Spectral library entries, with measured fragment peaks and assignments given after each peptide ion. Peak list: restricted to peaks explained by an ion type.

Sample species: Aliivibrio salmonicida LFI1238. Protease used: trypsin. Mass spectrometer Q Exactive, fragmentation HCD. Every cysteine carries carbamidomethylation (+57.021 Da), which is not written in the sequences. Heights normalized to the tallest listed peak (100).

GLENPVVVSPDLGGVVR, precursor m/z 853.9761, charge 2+
143.118 26 a2
169.134 31 PV-CO internal
171.113 28 b2
175.119 18 y1
185.092 4 SP internal
187.108 5 VS internal
197.129 31 PV internal
212.103 11 NP internal
213.087 4 PD internal
226.082 16 EN-H2O internal
228.134 8 LGG internal
243.134 4 LE internal
244.093 19 EN internal
274.187 4 y2
296.197 23 PVV internal
300.155 9 b3
311.171 14 NPV internal
357.177 4 LEN internal
395.265 8 PVVV internal
397.172 5 b4-NH3
410.240 8 NPVV internal
414.198 10 b4
440.215 5 ENPV internal
487.298 6 y5
494.225 10 b5-NH3
511.251 5 b5
593.294 15 b6-NH3
600.383 47 y6
610.320 6 b6
647.384 5 y13++
692.362 9 b7-NH3
709.388 7 b7
715.413 4 y7
794.447 7 y8-H2O
808.456 5 b8
812.462 47 y8
899.494 91 y9
998.563 100 y10
1097.632 55 y11
1196.701 13 y12
1293.754 45 y13
Posterior probability: 0.99

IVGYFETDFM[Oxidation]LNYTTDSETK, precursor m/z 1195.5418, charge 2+
185.165 93 a2
193.097 39 GY-CO internal
213.087 4 ET-H2O internal
213.160 96 b2
217.082 13 TD internal
221.092 23 GY internal
230.150 10 y2-H2O
231.097 4 ET internal
248.160 50 y2
249.123 10 FE-CO internal
261.127 4 M[Oxidation]L internal
270.181 100 b3
277.118 69 FE internal
283.144 25 YF-CO internal
295.111 8 FM[Oxidation] internal
311.139 16 YF internal
318.129 7 TTD internal
320.160 41 VGY internal
346.141 5 TDF-H2O internal
359.192 12 y3-H2O
360.156 11 FET-H2O internal
364.150 10 TDF internal
368.160 46 GYF internal
375.170 4 M[Oxidation]LN internal
377.204 8 y3
378.166 12 FET internal
405.249 59 a4
410.137 10 DFM[Oxidation] internal
433.245 8 b4
440.184 9 YFE internal
446.225 5 y4-H2O
464.235 76 y4
467.229 15 VGYF internal
493.193 11 FETD internal
497.204 23 GYFE internal
511.187 7 TDFM[Oxidation] internal
579.263 36 y5
662.296 10 y6-H2O
680.310 55 y6
763.348 9 y7-H2O
781.356 75 y7
926.412 13 y8-H2O
944.421 53 y8
1041.446 15 y9-NH3
1058.463 73 y9
1171.548 49 y10
1254.584 27 y11-CH4SO
1318.586 23 y11
1401.652 27 y12-CH4SO
1465.657 23 y12
1516.679 22 y13-CH4SO
1580.677 17 y13
1617.726 24 y14-CH4SO
1663.712 4 y14-H2O
1681.727 31 y14
1746.773 19 y15-CH4SO
1792.762 3 y15-H2O
1810.770 17 y15
1957.841 11 y16
Posterior probability: 0.99

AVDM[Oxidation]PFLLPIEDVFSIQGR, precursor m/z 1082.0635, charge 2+
171.113 5 b2
175.119 5 y1
183.149 4 LP-CO internal
201.123 2 SI internal
211.144 3 LP internal
217.134 11 PF-CO internal
232.141 5 y2
245.095 3 M[Oxidation]P internal
245.129 15 PF internal
263.070 14 DM[Oxidation] internal
286.140 23 b3
340.187 2 PIE internal
358.212 21 PFL internal
360.199 5 y3
362.138 4 VDM[Oxidation] internal
369.177 2 b4-CH4SO
392.164 4 M[Oxidation]PF internal
433.176 10 b4
455.214 3 PIED internal
466.230 2 b5-CH4SO
471.297 6 PFLL internal
473.283 2 y4
505.248 2 M[Oxidation]PFL internal
507.191 5 DM[Oxidation]PF internal
530.228 2 b5
554.284 2 PIEDV internal
560.315 4 y5
613.299 5 b6-CH4SO
677.297 2 b6
707.385 5 y6
726.381 7 b7-CH4SO
762.385 2 a7
790.380 5 b7
806.452 15 y7
839.465 6 b8-CH4SO
903.466 3 b8
921.480 6 y8
1050.063 7 precursor-CH4SO++
1073.547 2 precursor-NH3++
1163.607 2 y10
1242.647 3 b11
1243.647 3 b11 iso1
1260.659 100 y11
1355.733 2 y12-H2O
1373.743 29 y12
1486.825 9 y13
1487.828 10 y13 iso1
1633.903 4 y14
1730.948 14 y15
Posterior probability: 0.99

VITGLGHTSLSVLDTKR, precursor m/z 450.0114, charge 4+
131.082 4 TG-CO internal
158.092 5 y1-NH3
159.076 9 TG internal
159.113 7 SV-CO internal
167.093 5 GH-CO internal
173.128 4 SL-CO internal
175.119 39 y1
183.113 8 SL-H2O internal
185.165 100 a2
187.108 5 SV internal
187.144 9 IT-CO internal
195.088 13 GH internal
201.123 4 SL internal
202.634 12 y3++
213.160 21 b2
215.139 4 IT internal
229.118 4 LD internal
230.150 2 TK internal
239.113 3 HT internal
260.148 6 y4++
296.135 3 GHT internal
303.214 7 y2
316.690 19 y5++
365.193 3 GLGH internal
366.224 4 y6++
371.229 3 b4
387.235 3 y3-NH3
404.261 43 y3
409.740 6 y7++
476.272 3 y13+++
495.277 3 y14+++
501.277 5 y4-H2O
502.263 3 y4-NH3
519.288 63 y4
528.960 5 y15+++
614.361 3 y5-H2O
619.847 5 y11-H2O++
628.850 5 y11++
632.372 58 y5
648.354 4 y12-H2O++
657.365 4 y12++
731.440 13 y6
733.402 4 y14-H2O++
742.413 5 y14++
792.939 4 y15++
818.476 16 y7
931.559 5 y8
1018.586 8 y9
1101.628 2 y10-H2O
1119.636 8 y10
Posterior probability: 0.99